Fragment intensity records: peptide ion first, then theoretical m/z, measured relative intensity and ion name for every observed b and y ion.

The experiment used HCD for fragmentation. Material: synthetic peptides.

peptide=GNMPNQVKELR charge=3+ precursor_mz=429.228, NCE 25
m/z 172.0717 I 17 (b2)
m/z 175.1190 I 2 (y1)
m/z 288.2030 I 5 (y2)
m/z 303.1122 I 2 (b3)
m/z 417.2456 I 2 (y3)
m/z 443.7589 I 11 (y7^2)
m/z 492.2853 I 100 (y8^2)
m/z 545.3406 I 4 (y4)
m/z 557.8055 I 26 (y9^2)
m/z 644.4090 I 3 (y5)
m/z 772.4676 I 3 (y6)
m/z 886.5105 I 2 (y7)

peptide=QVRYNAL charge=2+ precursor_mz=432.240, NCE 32
m/z 132.1019 I 100 (y1)
m/z 203.1390 I 30 (y2)
m/z 228.1343 I 3 (b2)
m/z 317.1819 I 3 (y3)
m/z 331.1745 I 17 (b5^2)
m/z 366.6930 I 29 (b6^2)
m/z 368.2110 I 8 (y6^2)
m/z 384.2354 I 15 (b3)
m/z 547.2987 I 20 (b4)
m/z 636.3464 I 47 (y5)
m/z 661.3416 I 98 (b5)
m/z 732.3787 I 52 (b6)
m/z 735.4148 I 21 (y6)

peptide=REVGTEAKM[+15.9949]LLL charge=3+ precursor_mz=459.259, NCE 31
m/z 132.1019 I 56 (y1)
m/z 245.1860 I 9 (y2)
m/z 272.1479 I 2 (b5^2)
m/z 286.1510 I 7 (b2)
m/z 372.1878 I 2 (b7^2)
m/z 385.2194 I 11 (b3)
m/z 436.2352 I 4 (b8^2)
m/z 442.2408 I 18 (b4)
m/z 509.7529 I 34 (b9^2)
m/z 543.2885 I 23 (b5)
m/z 566.2950 I 76 (b10^2)
m/z 622.8370 I 6 (b11^2)
m/z 633.4004 I 3 (y5)
m/z 672.3311 I 35 (b6)
m/z 704.4375 I 3 (y6)
m/z 743.3682 I 38 (b7)
m/z 871.4632 I 100 (b8)
m/z 1018.4986 I 2 (b9)

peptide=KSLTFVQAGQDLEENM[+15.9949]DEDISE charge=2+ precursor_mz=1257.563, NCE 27
m/z 235.0925 I 28 (y2)
m/z 329.2183 I 11 (b3)
m/z 430.2660 I 23 (b4)
m/z 577.3344 I 34 (b5)
m/z 676.4028 I 100 (b6)
m/z 804.4614 I 71 (b7)
m/z 875.4985 I 74 (b8)
m/z 904.4302 I 19 (b16^2)
m/z 932.5200 I 21 (b9)
m/z 961.9437 I 21 (b17^2)
m/z 968.3513 I 16 (y8)
m/z 1026.4650 I 23 (b18^2)
m/z 1060.5786 I 40 (b10)
m/z 1083.9784 I 78 (b19^2)
m/z 1140.5205 I 41 (b20^2)
m/z 1175.6055 I 35 (b11)
m/z 1184.0365 I 24 (b21^2)
m/z 1288.6896 I 36 (b12)
m/z 1417.7322 I 29 (b13)

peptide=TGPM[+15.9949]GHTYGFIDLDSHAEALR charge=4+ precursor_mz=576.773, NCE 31
m/z 159.0764 I 34 (b2)
m/z 175.1190 I 22 (y1)
m/z 256.1292 I 4 (b3)
m/z 299.1261 I 11 (b6^2)
m/z 348.6930 I 29 (y6^2)
m/z 349.6500 I 13 (b7^2)
m/z 359.2401 I 17 (y3)
m/z 376.1878 I 4 (y10^3)
m/z 431.1816 I 4 (b8^2)
m/z 449.7225 I 24 (y8^2)
m/z 459.6924 I 10 (b9^2)
m/z 488.2827 I 34 (y4)
m/z 506.2645 I 49 (y9^2)
m/z 536.2668 I 3 (y14^3)
m/z 559.3198 I 80 (y5)
m/z 563.7780 I 100 (y10^2)
m/z 597.2449 I 15 (b6)
m/z 620.3200 I 65 (y11^2)
m/z 634.6429 I 5 (y17^3)
m/z 647.2820 I 10 (b12^2)
m/z 683.6547 I 10 (y18^3)
m/z 693.8542 I 16 (y12^2)
m/z 696.3787 I 25 (y6)
m/z 716.0056 I 38 (y19^3)
m/z 722.3650 I 67 (y13^2)
m/z 735.0128 I 16 (y20^3)
m/z 761.3376 I 4 (b14^2)
m/z 783.4108 I 34 (y7)
m/z 803.8966 I 16 (y14^2)
m/z 854.4205 I 13 (y15^2)
m/z 898.4377 I 37 (y8)
m/z 918.3774 I 4 (b9)
m/z 951.4607 I 9 (y17^2)
m/z 1011.5218 I 13 (y9)
m/z 1065.4458 I 5 (b10)
m/z 1126.5487 I 31 (y10)
m/z 1239.6328 I 6 (y11)
m/z 1606.7860 I 4 (y14)

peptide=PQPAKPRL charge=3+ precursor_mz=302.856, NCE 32
m/z 193.1315 I 7 (y3^2)
m/z 226.1186 I 75 (b2)
m/z 288.2030 I 11 (y2)
m/z 323.1714 I 5 (b3)
m/z 341.2239 I 4 (y6^2)
m/z 385.2558 I 100 (y3)
m/z 394.2085 I 4 (b4)
m/z 513.3508 I 15 (y4)
m/z 584.3879 I 31 (y5)
m/z 681.4406 I 2 (y6)

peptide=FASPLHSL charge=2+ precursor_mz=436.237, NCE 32
m/z 110.0706 I 71 (Imm-H)
m/z 132.1019 I 9 (y1)
m/z 219.1128 I 84 (b2)
m/z 219.1339 I 8 (y2)
m/z 283.6685 I 18 (y5^2)
m/z 356.1928 I 100 (y3)
m/z 469.2769 I 13 (y4)
m/z 566.3297 I 58 (y5)
m/z 653.3617 I 55 (y6)
m/z 724.3988 I 22 (y7)

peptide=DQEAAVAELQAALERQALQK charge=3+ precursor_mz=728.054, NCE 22
m/z 244.0928 I 53 (b2)
m/z 275.1714 I 1 (y2)
m/z 373.1354 I 28 (b3)
m/z 444.1725 I 20 (b4)
m/z 515.2096 I 17 (b5)
m/z 564.3302 I 1 (y10^2)
m/z 614.2780 I 10 (b6)
m/z 628.3595 I 3 (y11^2)
m/z 684.9016 I 6 (y12^2)
m/z 685.3151 I 2 (b7)
m/z 749.4229 I 17 (y13^2)
m/z 784.9414 I 86 (y14^2)
m/z 834.4756 I 75 (y15^2)
m/z 869.9941 I 86 (y16^2)
m/z 905.5127 I 81 (y17^2)
m/z 970.0340 I 100 (y18^2)

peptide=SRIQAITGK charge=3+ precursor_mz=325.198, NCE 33
m/z 147.1128 I 50 (y1)
m/z 204.1343 I 79 (y2)
m/z 243.1452 I 3 (b4^2)
m/z 244.1404 I 62 (b2)
m/z 305.1819 I 100 (y3)
m/z 357.2245 I 32 (b3)
m/z 418.2660 I 11 (y4)
m/z 485.2831 I 47 (b4)
m/z 489.3031 I 8 (y5)
m/z 556.3202 I 33 (b5)

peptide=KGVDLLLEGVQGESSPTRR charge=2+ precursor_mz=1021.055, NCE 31
m/z 175.1190 I 33 (y1)
m/z 400.2191 I 7 (b4)
m/z 587.3022 I 7 (y11^2)
m/z 626.3872 I 13 (b6)
m/z 703.3846 I 13 (y6)
m/z 739.4713 I 7 (b7)
m/z 821.4496 I 100 (y15^2)
m/z 868.5139 I 20 (b8)
m/z 957.0080 I 13 (y18^2)
m/z 1173.5970 I 20 (y11)
m/z 1338.7263 I 7 (b13)
m/z 1866.9919 I 7 (b18)

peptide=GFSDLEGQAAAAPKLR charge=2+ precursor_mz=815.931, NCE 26
m/z 175.1190 I 12 (y1)
m/z 205.0972 I 8 (b2)
m/z 288.2030 I 6 (y2)
m/z 292.1292 I 2 (b3)
m/z 407.1561 I 16 (b4)
m/z 491.7932 I 5 (y10^2)
m/z 513.3508 I 76 (y4)
m/z 520.2402 I 19 (b5)
m/z 556.3146 I 12 (y11^2)
m/z 584.3879 I 38 (y5)
m/z 612.8566 I 24 (y12^2)
m/z 649.2828 I 22 (b6)
m/z 655.4250 I 40 (y6)
m/z 670.3701 I 15 (y13^2)
m/z 706.3043 I 5 (b7)
m/z 713.8860 I 37 (y14^2)
m/z 726.4621 I 58 (y7)
m/z 787.4203 I 5 (y15^2)
m/z 797.4992 I 70 (y8)
m/z 834.3629 I 12 (b8)
m/z 905.4000 I 15 (b9)
m/z 925.5578 I 20 (y9)
m/z 976.4371 I 11 (b10)
m/z 982.5792 I 100 (y10)
m/z 1047.4741 I 12 (b11)
m/z 1111.6218 I 55 (y11)
m/z 1118.5112 I 16 (b12)
m/z 1224.7059 I 8 (y12)
m/z 1339.7328 I 2 (y13)
m/z 1426.7649 I 4 (y14)
m/z 1456.7430 I 4 (b15)

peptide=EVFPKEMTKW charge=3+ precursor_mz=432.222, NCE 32
m/z 205.0972 I 38 (y1)
m/z 229.1183 I 5 (b2)
m/z 333.1921 I 16 (y2)
m/z 411.7126 I 20 (y6^2)
m/z 434.2398 I 13 (y3)
m/z 460.2390 I 100 (y7^2)
m/z 533.7731 I 19 (y8^2)
m/z 565.2803 I 10 (y4)
m/z 694.3229 I 29 (y5)
m/z 822.4178 I 22 (y6)
m/z 919.4706 I 9 (y7)